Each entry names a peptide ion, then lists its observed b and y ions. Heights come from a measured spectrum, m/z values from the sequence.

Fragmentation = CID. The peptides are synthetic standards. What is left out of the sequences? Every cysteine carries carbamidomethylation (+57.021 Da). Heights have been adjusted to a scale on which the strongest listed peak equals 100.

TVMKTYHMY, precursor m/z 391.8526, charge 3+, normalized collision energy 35
pico 182.081 intens. 17 (y1)
pico 201.123 intens. 6 (b2)
pico 281.157 intens. 1 (b5++)
pico 307.126 intens. 1 (y4++)
pico 313.122 intens. 1 (y2)
pico 332.164 intens. 1 (b3)
pico 357.649 intens. 1 (y5++)
pico 362.689 intens. 1 (b6++)
pico 421.697 intens. 1 (y6++)
pico 431.218 intens. 2 (b7++)
pico 450.181 intens. 1 (y3)
pico 460.259 intens. 1 (b4)
pico 487.217 intens. 49 (y7++)
pico 496.738 intens. 100 (b8++)
pico 536.751 intens. 9 (y8++)
pico 561.307 intens. 1 (b5)
pico 613.244 intens. 1 (y4)
pico 714.292 intens. 2 (y5)
pico 724.370 intens. 1 (b6)
pico 842.387 intens. 1 (y6)
pico 861.429 intens. 1 (b7)
pico 973.427 intens. 1 (y7)

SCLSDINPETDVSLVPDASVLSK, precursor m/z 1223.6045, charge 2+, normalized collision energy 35
pico 347.229 intens. 1 (y3)
pico 361.154 intens. 1 (b3)
pico 446.297 intens. 1 (y4)
pico 448.186 intens. 1 (b4)
pico 533.329 intens. 3 (y5)
pico 558.319 intens. 1 (y11++)
pico 563.213 intens. 1 (b5)
pico 604.366 intens. 5 (y6)
pico 665.367 intens. 1 (y13++)
pico 676.297 intens. 2 (b6)
pico 715.891 intens. 1 (y14++)
pico 719.393 intens. 1 (y7)
pico 780.412 intens. 1 (y15++)
pico 790.340 intens. 6 (b7)
pico 816.446 intens. 100 (y8)
pico 887.393 intens. 1 (b8)
pico 915.515 intens. 35 (y9)
pico 942.502 intens. 1 (y18++)
pico 1016.435 intens. 2 (b9)
pico 1028.599 intens. 7 (y10)
pico 1100.073 intens. 3 (y21++)
pico 1115.631 intens. 23 (y11)
pico 1117.483 intens. 3 (b10)
pico 1214.699 intens. 3 (y12)
pico 1232.510 intens. 1 (b11)
pico 1329.726 intens. 5 (y13)
pico 1331.578 intens. 8 (b12)
pico 1418.610 intens. 3 (b13)
pico 1430.774 intens. 5 (y14)
pico 1531.694 intens. 15 (b14)
pico 1559.816 intens. 1 (y15)
pico 1630.763 intens. 52 (b15)
pico 1656.869 intens. 32 (y16)
pico 1727.816 intens. 1 (b16)
pico 1770.912 intens. 17 (y17)
pico 1842.843 intens. 1 (b17)
pico 1883.996 intens. 2 (y18)
pico 1913.880 intens. 1 (b18)
pico 1999.023 intens. 1 (y19)

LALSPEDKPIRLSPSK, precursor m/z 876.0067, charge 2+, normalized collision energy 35
pico 298.213 intens. 2 (b3)
pico 331.198 intens. 12 (y3)
pico 385.245 intens. 8 (b4)
pico 418.230 intens. 5 (y4)
pico 449.279 intens. 1 (y8++)
pico 476.261 intens. 1 (b9++)
pico 482.297 intens. 2 (b5)
pico 513.327 intens. 5 (y9++)
pico 531.314 intens. 4 (y5)
pico 570.840 intens. 7 (y10++)
pico 610.854 intens. 12 (b11++)
pico 611.340 intens. 12 (b6)
pico 635.362 intens. 1 (y11++)
pico 667.396 intens. 2 (b12++)
pico 683.888 intens. 81 (y12++)
pico 687.415 intens. 9 (y6)
pico 710.912 intens. 7 (b13++)
pico 726.367 intens. 29 (b7)
pico 727.404 intens. 61 (y13++)
pico 759.438 intens. 3 (b14++)
pico 783.946 intens. 39 (y14++)
pico 800.499 intens. 2 (y7)
pico 802.954 intens. 20 (b15++)
pico 819.465 intens. 17 (y15++)
pico 854.462 intens. 11 (b8)
pico 897.552 intens. 66 (y8)
pico 951.515 intens. 1 (b9)
pico 1025.647 intens. 100 (y9)
pico 1064.599 intens. 3 (b10)
pico 1140.674 intens. 16 (y10)
pico 1220.700 intens. 8 (b11)
pico 1269.716 intens. 4 (y11)
pico 1333.784 intens. 7 (b12)
pico 1366.769 intens. 42 (y12)
pico 1420.816 intens. 17 (b13)
pico 1453.801 intens. 9 (y13)
pico 1517.869 intens. 1 (b14)
pico 1566.885 intens. 2 (y14)
pico 1604.901 intens. 1 (b15)
pico 1637.922 intens. 1 (y15)

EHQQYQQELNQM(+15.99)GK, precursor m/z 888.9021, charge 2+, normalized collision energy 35
pico 267.109 intens. 13 (b2)
pico 351.170 intens. 22 (y3)
pico 395.167 intens. 16 (b3)
pico 479.228 intens. 25 (y4)
pico 482.232 intens. 2 (y8++)
pico 523.226 intens. 15 (b4)
pico 536.228 intens. 1 (b8++)
pico 546.261 intens. 1 (y9++)
pico 593.271 intens. 71 (y5)
pico 686.289 intens. 30 (b5)
pico 706.355 intens. 75 (y6)
pico 755.851 intens. 43 (y12++)
pico 787.339 intens. 7 (b12++)
pico 814.348 intens. 40 (b6)
pico 824.381 intens. 71 (y13++)
pico 835.398 intens. 78 (y7)
pico 942.406 intens. 28 (b7)
pico 963.456 intens. 65 (y8)
pico 1071.449 intens. 39 (b8)
pico 1091.515 intens. 71 (y9)
pico 1184.533 intens. 52 (b9)
pico 1254.578 intens. 100 (y10)
pico 1298.576 intens. 26 (b10)
pico 1382.637 intens. 45 (y11)
pico 1426.635 intens. 17 (b11)
pico 1510.695 intens. 52 (y12)
pico 1573.670 intens. 8 (b12)
pico 1630.691 intens. 3 (b13)

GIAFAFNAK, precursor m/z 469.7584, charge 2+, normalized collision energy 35
pico 147.113 intens. 1 (y1)
pico 171.113 intens. 26 (b2)
pico 218.150 intens. 2 (y2)
pico 242.150 intens. 23 (b3)
pico 332.193 intens. 7 (y3)
pico 349.187 intens. 1 (y6++)
pico 384.706 intens. 27 (y7++)
pico 389.218 intens. 18 (b4)
pico 441.248 intens. 1 (y8++)
pico 460.255 intens. 39 (b5)
pico 479.261 intens. 31 (y4)
pico 550.298 intens. 44 (y5)
pico 607.324 intens. 6 (b6)
pico 697.367 intens. 53 (y6)
pico 721.367 intens. 1 (b7)
pico 768.404 intens. 100 (y7)
pico 792.404 intens. 1 (b8)

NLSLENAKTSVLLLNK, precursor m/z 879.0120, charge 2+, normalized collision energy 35
pico 261.156 intens. 4 (y2)
pico 315.166 intens. 1 (b3)
pico 374.240 intens. 8 (y3)
pico 428.250 intens. 5 (b4)
pico 444.282 intens. 4 (y8++)
pico 486.261 intens. 1 (b9++)
pico 487.324 intens. 14 (y4)
pico 508.329 intens. 4 (y9++)
pico 557.293 intens. 6 (b5)
pico 579.312 intens. 2 (b11++)
pico 600.408 intens. 20 (y5)
pico 600.869 intens. 20 (y11++)
pico 635.854 intens. 8 (b12++)
pico 665.390 intens. 10 (y12++)
pico 671.336 intens. 7 (b6)
pico 692.396 intens. 9 (b13++)
pico 699.476 intens. 12 (y6)
pico 742.373 intens. 17 (b7)
pico 748.938 intens. 19 (b14++)
pico 765.448 intens. 52 (y14++)
pico 805.959 intens. 5 (b15++)
pico 870.468 intens. 100 (b8)
pico 887.556 intens. 15 (y8)
pico 971.516 intens. 12 (b9)
pico 1015.651 intens. 22 (y9)
pico 1058.548 intens. 10 (b10)
pico 1086.688 intens. 15 (y10)
pico 1157.616 intens. 16 (b11)
pico 1200.731 intens. 20 (y11)
pico 1270.700 intens. 11 (b12)
pico 1329.774 intens. 20 (y12)
pico 1383.784 intens. 16 (b13)
pico 1442.858 intens. 5 (y13)
pico 1496.868 intens. 22 (b14)
pico 1529.890 intens. 13 (y14)
pico 1610.911 intens. 9 (b15)
pico 1642.974 intens. 1 (y15)